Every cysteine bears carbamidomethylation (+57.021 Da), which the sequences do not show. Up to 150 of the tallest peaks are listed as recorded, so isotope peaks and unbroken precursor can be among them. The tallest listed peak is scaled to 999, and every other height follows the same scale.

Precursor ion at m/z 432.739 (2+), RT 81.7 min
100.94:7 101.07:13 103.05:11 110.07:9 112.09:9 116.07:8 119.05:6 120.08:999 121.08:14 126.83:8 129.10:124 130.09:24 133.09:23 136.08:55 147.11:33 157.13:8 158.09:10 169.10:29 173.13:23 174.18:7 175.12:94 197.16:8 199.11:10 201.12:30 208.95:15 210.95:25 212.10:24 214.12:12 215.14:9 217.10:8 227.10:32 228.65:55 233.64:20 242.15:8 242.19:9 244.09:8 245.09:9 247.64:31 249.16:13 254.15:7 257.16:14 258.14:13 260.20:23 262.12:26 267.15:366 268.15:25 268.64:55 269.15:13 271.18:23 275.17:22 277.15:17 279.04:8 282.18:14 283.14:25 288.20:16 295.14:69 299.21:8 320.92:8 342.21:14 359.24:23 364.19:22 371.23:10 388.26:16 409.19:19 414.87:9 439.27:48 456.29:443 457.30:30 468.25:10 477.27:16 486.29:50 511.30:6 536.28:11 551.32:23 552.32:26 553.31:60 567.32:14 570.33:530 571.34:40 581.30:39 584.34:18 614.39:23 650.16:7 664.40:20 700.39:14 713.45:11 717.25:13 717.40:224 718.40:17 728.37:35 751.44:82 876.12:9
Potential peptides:
  FFNPAIR (prob. 99%)
Modifications: none; Explained intensity: 72%; Protein match: Peroxisomal catalase A (CTA1, P15202); Neutral mass: 863.463 Da; Order taken from the database: none
Interpreted peaks: 112.09 is imm. R-17, 120.08 is imm. F, 121.08 is imm. F M+1, 158.09 is y1-17, 169.10 is internal-PA, 175.12 is y1, 212.10 is internal-NP, 228.65 is y4^2, 262.12 is internal-FN, 267.15 is a2, 268.15 is a2 M+1, 271.18 is y2-17, 277.15 is y5-17^2, 282.18 is internal-PAI, 283.14 is internal-NPA, 288.20 is y2, 295.14 is b2, 342.21 is y3-17, 359.24 is y3, 409.19 is b3, 439.27 is y4-17, 456.29 is y4, 457.30 is y4 M+1, 553.31 is y5-17, 570.33 is y5, 571.34 is y5 M+1, 717.40 is y6

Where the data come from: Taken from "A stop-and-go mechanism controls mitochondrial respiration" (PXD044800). The origin of the sample is Saccharomyces cerevisiae. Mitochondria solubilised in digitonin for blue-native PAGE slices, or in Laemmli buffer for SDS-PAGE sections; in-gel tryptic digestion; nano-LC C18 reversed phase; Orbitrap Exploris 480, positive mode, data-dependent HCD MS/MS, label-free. The sample: material: mitochondria. Enzyme: trypsin. The spectra were recorded on Orbitrap Exploris 480.